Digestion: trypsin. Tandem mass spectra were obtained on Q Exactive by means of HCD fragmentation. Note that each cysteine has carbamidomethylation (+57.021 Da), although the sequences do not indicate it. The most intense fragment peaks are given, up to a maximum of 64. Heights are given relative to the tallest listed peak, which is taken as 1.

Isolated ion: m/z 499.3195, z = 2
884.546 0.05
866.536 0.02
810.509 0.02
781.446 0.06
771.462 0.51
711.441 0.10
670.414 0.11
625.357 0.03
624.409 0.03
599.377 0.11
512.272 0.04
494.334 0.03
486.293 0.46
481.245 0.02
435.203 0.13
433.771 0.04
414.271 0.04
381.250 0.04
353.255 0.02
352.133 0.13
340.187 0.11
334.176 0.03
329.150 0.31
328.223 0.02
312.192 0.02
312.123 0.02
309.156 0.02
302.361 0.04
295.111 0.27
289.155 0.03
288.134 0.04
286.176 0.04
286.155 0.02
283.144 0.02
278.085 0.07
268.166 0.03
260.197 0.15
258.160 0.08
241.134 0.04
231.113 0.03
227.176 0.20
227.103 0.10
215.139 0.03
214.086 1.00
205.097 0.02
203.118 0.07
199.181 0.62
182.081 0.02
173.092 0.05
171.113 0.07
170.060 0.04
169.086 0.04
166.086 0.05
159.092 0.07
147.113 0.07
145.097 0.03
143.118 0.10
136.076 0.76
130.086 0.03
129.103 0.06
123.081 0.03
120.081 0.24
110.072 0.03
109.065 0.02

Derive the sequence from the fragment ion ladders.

Precursor m/z = 499.3195, charge = 2+, neutral mass = 996.624 Da.

Reading from the C-terminal end, the y series starts at water plus a proton (19.018):
y1 147.113: +128.095 = K
y2 260.197: +113.084 = L/I
y4 486.293: +226.096 = possibly E + P (order not shown)
y5 599.377: +113.084 = L/I
y6 670.414: +71.037 = A
y7 771.462: +101.048 = T
y8 884.546: +113.084 = L/I
From the final y ion to the whole peptide (MH+): 113.09 = L/I

b ladder, starting at 1.007 for a proton, read from the N-terminus:
b2 227.176: +226.169 = a mass that would fit L/I + L/I
b3 328.223: +101.047 = T

Putting the steps together: LLTAL<226.096>LK. This is not a full sequence. Any L could be I.

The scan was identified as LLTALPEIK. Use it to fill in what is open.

Gap 226.096 -> PE (226.095)
Its calculated mass is 996.622 Da, and the precursor gives 996.624.

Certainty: confident, 99%
Peak assignments: y1 = 147.113 | y2 = 260.197 | y4 = 486.293 | y5 = 599.377 | y6 = 670.414 | y7 = 771.462 | y8 = 884.546 | b2 = 227.176 | b3 = 328.223 | y1-H2O = 129.103 | y1-NH3 = 130.086 | y8-H2O = 866.536 | y8-H2O(2+) = 433.771 | b4-H2O = 381.250 | b5-H2O = 494.334 | a2 = 199.181 | int(LTA-H2O) = 268.166 | int(LTA) = 286.176 | int(LPE) = 340.187